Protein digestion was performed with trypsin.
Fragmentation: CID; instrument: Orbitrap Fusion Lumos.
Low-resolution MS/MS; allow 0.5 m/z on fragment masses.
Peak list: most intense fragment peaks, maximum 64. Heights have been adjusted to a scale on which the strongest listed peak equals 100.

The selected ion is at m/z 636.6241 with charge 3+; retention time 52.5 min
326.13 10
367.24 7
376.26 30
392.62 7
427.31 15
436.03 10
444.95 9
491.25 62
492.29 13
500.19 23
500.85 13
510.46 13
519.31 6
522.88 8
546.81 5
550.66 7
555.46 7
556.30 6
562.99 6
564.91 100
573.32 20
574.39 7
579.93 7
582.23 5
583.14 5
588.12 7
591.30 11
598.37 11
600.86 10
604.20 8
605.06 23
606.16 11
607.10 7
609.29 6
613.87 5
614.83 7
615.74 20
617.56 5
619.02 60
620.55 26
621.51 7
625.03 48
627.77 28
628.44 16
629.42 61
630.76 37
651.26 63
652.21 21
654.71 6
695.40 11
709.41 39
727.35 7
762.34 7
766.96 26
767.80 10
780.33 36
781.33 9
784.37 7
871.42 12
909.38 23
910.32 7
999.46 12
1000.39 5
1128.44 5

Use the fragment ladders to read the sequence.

Precursor: m/z 636.6241; charge: 3+; neutral mass: 1906.850 Da.

y-ion ladder, read starting at the C-terminus, from H2O plus a proton (19.018):
y1 376.26: +357.24 = K(+229.16)
y2 491.25: +114.99 = D
y3 651.26: +160.01 = C(+57.02)
y4 780.33: +129.07 = E
y5 909.38: +129.05 = E
Mass difference, last y ion to MH+: 998.48 = residues left unassigned

b ladder, starting at 1.007 for a proton, read from the N-terminus:
b1 367.24: +366.23 = H with the terminal +229.16
b3 598.37: +231.13 = a gap consistent with A + C(+57.02)
b4 727.35: +128.98 = E
b5 784.37: +57.02 = G
b6 871.42: +87.05 = S
b7 999.46: +128.04 = Q
b8 1128.44: +128.98 = E

The steps fix [TMT6plex]-H(231.13 Da)EGSQEEC[Carbamidomethyl]DK[TMT6plex], where a mass stands for residues that they leave open.

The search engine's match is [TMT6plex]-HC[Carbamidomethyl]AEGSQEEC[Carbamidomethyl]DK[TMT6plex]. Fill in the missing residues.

Gap 231.13 -> C[Carbamidomethyl]A (231.068)
Peptide mass: 1906.856 Da (calculated).

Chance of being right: 0.99
Interpreted peaks: 376.26 y1+; 491.25 y2+; 651.26 y3+; 326.13 y3++; 780.33 y4+; 909.38 y5+; 519.31 y6++; 562.99 y7++; 591.30 y8++; 367.24 b1+; 598.37 b3+; 727.35 b4+; 784.37 b5+; 392.62 b5++; 871.42 b6+; 436.03 b6++; 999.46 b7+; 500.19 b7++; 1128.44 b8+; 564.91 b8++; 629.42 b9++; 709.41 b10++; 766.96 b11++; 582.23 y8-H2O++; 427.31 b6-H2O++; 630.76 precursor-H2O+++; 492.29 y2+ isotope; 652.21 y3+ isotope; 781.33 y4+ isotope; 910.32 y5+ isotope; 1000.39 b7+ isotope